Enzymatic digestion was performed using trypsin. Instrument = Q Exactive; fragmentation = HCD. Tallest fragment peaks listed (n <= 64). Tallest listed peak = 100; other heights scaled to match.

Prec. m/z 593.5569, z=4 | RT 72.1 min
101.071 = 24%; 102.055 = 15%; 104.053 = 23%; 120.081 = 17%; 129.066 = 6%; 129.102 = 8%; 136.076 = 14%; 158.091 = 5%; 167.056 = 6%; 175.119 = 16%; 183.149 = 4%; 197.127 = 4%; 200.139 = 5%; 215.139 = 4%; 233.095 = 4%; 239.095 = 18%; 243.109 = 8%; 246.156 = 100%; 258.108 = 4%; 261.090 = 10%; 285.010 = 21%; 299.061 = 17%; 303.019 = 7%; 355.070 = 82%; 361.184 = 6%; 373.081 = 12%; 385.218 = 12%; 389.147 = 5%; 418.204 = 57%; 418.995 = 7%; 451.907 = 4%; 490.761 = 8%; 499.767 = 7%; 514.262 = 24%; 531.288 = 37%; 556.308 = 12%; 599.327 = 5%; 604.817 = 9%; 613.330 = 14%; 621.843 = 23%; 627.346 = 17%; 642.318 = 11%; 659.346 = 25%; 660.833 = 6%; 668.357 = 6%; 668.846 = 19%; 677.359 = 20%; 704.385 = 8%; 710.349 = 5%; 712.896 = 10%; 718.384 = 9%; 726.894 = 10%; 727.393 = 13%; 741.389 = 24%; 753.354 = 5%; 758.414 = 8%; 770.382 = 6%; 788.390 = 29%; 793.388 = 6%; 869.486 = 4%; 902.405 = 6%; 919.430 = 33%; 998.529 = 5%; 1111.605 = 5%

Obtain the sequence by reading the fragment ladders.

The precursor m/z of 593.5569 at charge 4+ translates to a neutral mass of 2370.198 Da.

For the y series, read from the C-terminus and start from water plus a proton (19.018):
y1 175.119: +156.101 = R
y2 246.156: +71.037 = A
y3 361.184: +115.028 = D
y4 418.204: +57.020 = G
y5 531.288: +113.084 = L/I
y6 659.346: +128.058 = Q
y7 788.390: +129.044 = E
y8 919.430: +131.040 = M
Mass difference, last y ion to MH+: 1451.78 = a stretch that the mass alone does not identify

b ions, from the N-terminus, starting at a proton (1.007):
b 385.218: +384.211 = a stretch that the mass alone does not identify
b 514.262: +129.044 = E
b 627.346: +113.084 = L/I
b 741.389: +114.043 = N
b 869.486: +128.097 = K
b 998.529: +129.043 = E
b 1111.605: +113.076 = L/I

Across the two ladders, b 1111.605 to the complement of y 919.430: 341.18 = a stretch that the mass alone does not identify

What the steps support is [gap 384.211]ELNKEL[gap 341.18]MEQLGDAR; they leave the rest open. Any L could be I.

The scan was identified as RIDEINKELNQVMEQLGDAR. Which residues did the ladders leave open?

The gap of 384.211 is RID, calculated 384.212.
The gap of 341.18 is NQV, calculated 341.170.
Peptide mass: 2370.196 Da (calculated).

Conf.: 99%
Assignments:
  101.071 imm Q
  102.055 imm E
  104.053 imm M
  158.091 y1-NH3
  175.119 y1
  233.095 int. ME-CO
  243.109 int. NQ
  246.156 y2
  258.108 int. EQ
  261.090 int. ME
  361.184 y3
  385.218 b3
  389.147 int. MEQ
  418.204 y4
  451.907 b11^3
  490.761 b8-H2O^2
  499.767 b8^2
  514.262 b4
  531.288 y5
  556.308 b9^2
  604.817 b10-NH3^2
  613.330 b10^2
  627.346 b5
  642.318 y6-NH3
  659.346 y6
  668.357 b11-H2O^2
  668.846 b11-NH3^2
  677.359 b11^2
  718.384 b12-NH3^2
  726.894 b12^2
  727.393 b12^2 isotope
  741.389 b6
  770.382 y7-H2O
  788.390 y7
  869.486 b7
  902.405 y8-NH3
  919.430 y8
  998.529 b8
  1111.605 b9